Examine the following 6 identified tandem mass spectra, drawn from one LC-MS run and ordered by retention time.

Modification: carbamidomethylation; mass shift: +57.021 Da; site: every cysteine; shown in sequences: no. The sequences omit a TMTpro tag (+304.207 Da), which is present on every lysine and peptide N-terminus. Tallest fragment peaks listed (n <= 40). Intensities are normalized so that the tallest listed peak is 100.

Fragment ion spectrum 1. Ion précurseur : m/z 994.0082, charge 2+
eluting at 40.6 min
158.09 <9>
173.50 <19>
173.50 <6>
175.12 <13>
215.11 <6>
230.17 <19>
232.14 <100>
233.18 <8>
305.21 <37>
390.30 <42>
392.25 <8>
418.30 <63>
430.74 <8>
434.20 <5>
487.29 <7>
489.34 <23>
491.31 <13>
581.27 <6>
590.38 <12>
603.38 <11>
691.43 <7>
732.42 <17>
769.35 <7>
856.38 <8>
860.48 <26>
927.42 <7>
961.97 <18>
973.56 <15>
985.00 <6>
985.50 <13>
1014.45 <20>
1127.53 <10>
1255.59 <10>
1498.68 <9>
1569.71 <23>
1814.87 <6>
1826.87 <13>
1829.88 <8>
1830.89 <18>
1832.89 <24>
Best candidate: IANEQISASSTFSDGR
Match confidence: confident
Other possibilities: none found
Ion assignments: {"175.12": "y1+", "232.14": "y2+", "434.20": "y4+", "581.27": "y5+", "769.35": "y7+", "856.38": "y8+", "927.42": "y9+", "1014.45": "y10+", "1127.53": "y11+", "1255.59": "y12+", "1498.68": "y14+", "1569.71": "y15+", "418.30": "b1+", "489.34": "b2+", "603.38": "b3+", "732.42": "b4+", "860.48": "b5+", "973.56": "b6+", "158.09": "y1-NH3+", "215.11": "y2-NH3+", "390.30": "a1+", "985.00": "precursor-H2O++", "985.50": "precursor-NH3++", "305.21": "whole tag"}

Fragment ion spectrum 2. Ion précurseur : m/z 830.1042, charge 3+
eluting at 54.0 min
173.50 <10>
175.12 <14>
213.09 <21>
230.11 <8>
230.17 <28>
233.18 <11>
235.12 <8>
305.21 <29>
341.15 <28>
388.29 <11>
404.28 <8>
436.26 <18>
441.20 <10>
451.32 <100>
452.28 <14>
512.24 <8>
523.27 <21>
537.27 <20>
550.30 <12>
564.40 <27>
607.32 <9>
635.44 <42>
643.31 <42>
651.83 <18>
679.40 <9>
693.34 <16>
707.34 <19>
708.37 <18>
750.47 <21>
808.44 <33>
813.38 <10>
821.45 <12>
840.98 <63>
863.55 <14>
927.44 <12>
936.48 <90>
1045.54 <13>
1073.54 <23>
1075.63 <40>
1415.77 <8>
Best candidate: MNGTLDHPDQPDLDAIK
Match confidence: confident
Other possibilities: none found
Ion assignments: {"451.32": "y1+", "564.40": "y2+", "635.44": "y3+", "750.47": "y4+", "863.55": "y5+", "1075.63": "y7+", "1415.77": "y10+", "436.26": "b1+", "550.30": "b2+", "607.32": "b3+", "708.37": "b4+", "821.45": "b5+", "936.48": "b6+", "1073.54": "b7+", "537.27": "b7++", "643.31": "b9++", "707.34": "b10++", "813.38": "b12++", "927.44": "b14++", "1045.54": "a7+", "213.09": "int(PD)", "235.12": "int(HP)", "341.15": "int(PDQ)", "441.20": "int(PDLD)", "512.24": "int(PDLDA)", "305.21": "whole tag"}

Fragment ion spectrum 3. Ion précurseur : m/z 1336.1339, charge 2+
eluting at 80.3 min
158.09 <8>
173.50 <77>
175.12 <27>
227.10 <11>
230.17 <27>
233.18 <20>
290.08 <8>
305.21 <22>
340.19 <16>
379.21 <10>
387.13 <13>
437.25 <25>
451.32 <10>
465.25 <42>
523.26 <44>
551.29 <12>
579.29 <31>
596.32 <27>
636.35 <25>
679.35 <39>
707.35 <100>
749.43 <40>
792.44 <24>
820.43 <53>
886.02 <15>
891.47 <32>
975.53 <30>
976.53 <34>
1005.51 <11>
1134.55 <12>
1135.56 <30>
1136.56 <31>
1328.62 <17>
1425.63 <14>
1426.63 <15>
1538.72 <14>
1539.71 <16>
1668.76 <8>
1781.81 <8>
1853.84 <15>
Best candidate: CNQIANELCECPELLGSGFR
Match confidence: confident
Other possibilities: none found
Ion assignments: {"175.12": "y1+", "379.21": "y3+", "523.26": "y5+", "636.35": "y6+", "749.43": "y7+", "975.53": "y9+", "1135.56": "y10+", "465.25": "b1+", "579.29": "b2+", "707.35": "b3+", "820.43": "b4+", "891.47": "b5+", "1005.51": "b6+", "1134.55": "b7+", "158.09": "y1-NH3+", "437.25": "a1+", "551.29": "a2+", "679.35": "a3+", "792.44": "a4+", "227.10": "int(PE)", "290.08": "int(CE)", "340.19": "int(PEL)", "387.13": "int(ECP)", "305.21": "whole tag", "976.53": "y9+ 13C", "1136.56": "y10+ 13C"}

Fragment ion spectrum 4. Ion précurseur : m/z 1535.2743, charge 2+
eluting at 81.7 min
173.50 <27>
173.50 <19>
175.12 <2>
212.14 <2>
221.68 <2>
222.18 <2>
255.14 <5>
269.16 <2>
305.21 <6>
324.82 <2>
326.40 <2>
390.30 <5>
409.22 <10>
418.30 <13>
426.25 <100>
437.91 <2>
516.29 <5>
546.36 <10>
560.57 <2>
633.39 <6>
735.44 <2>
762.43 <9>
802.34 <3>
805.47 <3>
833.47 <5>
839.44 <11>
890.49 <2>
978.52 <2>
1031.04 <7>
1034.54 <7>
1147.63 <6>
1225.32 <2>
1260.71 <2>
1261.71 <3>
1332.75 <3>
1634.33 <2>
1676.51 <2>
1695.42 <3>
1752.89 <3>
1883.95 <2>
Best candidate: LQSEAGSGILAPAGMGLEEDGLQDPGPR
Match confidence: fairly confident
Other possibilities: none found
Ion assignments: {"175.12": "y1+", "426.25": "y4+", "839.44": "y8+", "418.30": "b1+", "546.36": "b2+", "633.39": "b3+", "762.43": "b4+", "833.47": "b5+", "890.49": "b6+", "1034.54": "b8+", "1147.63": "b9+", "1260.71": "b10+", "255.14": "y2-NH3+", "409.22": "y4-NH3+", "390.30": "a1+", "805.47": "a5+", "305.21": "whole tag", "1261.71": "b10+ 13C"}

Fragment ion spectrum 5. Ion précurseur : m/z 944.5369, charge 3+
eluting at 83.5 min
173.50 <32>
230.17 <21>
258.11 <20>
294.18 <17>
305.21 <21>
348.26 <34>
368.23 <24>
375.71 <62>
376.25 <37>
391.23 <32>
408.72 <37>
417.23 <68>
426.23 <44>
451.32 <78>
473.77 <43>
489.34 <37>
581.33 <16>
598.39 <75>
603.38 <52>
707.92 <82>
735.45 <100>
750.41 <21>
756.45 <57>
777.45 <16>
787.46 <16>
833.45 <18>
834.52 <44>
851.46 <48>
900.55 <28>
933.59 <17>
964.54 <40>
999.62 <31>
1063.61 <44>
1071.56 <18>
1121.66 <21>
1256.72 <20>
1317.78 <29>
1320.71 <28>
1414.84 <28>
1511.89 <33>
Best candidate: ALNM(ox)TLVQEPPPVSTVVHFK
Match confidence: confident
Other possibilities: none found
Ion assignments: {"451.32": "y1+", "598.39": "y2+", "735.45": "y3+", "368.23": "y3++", "834.52": "y4+", "933.59": "y5+", "1121.66": "y7+", "1317.78": "y9+", "1414.84": "y10+", "707.92": "y10++", "1511.89": "y11+", "756.45": "y11++", "376.25": "b1+", "489.34": "b2+", "603.38": "b3+", "750.41": "b4+", "851.46": "b5+", "964.54": "b6+", "1063.61": "b7+", "1320.71": "b9+", "787.46": "b5-CH4SO+", "833.45": "b5-H2O+", "900.55": "b6-CH4SO+", "999.62": "b7-CH4SO+", "1256.72": "b9-CH4SO+", "348.26": "a1+", "258.11": "int(QE)", "294.18": "int(PPV)", "391.23": "int(PPPV)", "581.33": "int(PPVSTV)", "305.21": "whole tag"}

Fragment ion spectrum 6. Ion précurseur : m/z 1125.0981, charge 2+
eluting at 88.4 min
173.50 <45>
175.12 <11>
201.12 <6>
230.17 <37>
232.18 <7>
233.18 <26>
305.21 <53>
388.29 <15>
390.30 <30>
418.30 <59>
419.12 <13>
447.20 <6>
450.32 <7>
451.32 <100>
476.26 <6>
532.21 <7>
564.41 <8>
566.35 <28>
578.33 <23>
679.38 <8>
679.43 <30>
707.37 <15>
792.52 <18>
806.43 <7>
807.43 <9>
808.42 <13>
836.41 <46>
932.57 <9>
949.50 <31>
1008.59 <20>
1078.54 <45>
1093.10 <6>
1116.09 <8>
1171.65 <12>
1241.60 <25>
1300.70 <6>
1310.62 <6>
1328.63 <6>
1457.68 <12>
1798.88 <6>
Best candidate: LCEELEYSELLDK
Match confidence: confident
Other possibilities: none found
Ion assignments: {"451.32": "y1+", "566.35": "y2+", "679.43": "y3+", "792.52": "y4+", "1008.59": "y6+", "1171.65": "y7+", "1300.70": "y8+", "418.30": "b1+", "578.33": "b2+", "707.37": "b3+", "836.41": "b4+", "949.50": "b5+", "1078.54": "b6+", "1241.60": "b7+", "1328.63": "b8+", "1457.68": "b9+", "1798.88": "b12+", "1310.62": "b8-H2O+", "390.30": "a1+", "679.38": "a3+", "808.42": "a4+", "1116.09": "precursor-H2O++", "419.12": "int(CEE)", "532.21": "int(CEEL)", "305.21": "whole tag"}

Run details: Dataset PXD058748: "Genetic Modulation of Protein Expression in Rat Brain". The sample originates from Rattus norvegicus. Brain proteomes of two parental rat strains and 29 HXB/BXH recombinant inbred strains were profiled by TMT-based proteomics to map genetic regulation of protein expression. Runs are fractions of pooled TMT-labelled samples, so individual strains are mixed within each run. The sample: material: whole brain. The protein sample was treated with trypsin for digestion. Instrument: Orbitrap Fusion; fragmentation: HCD.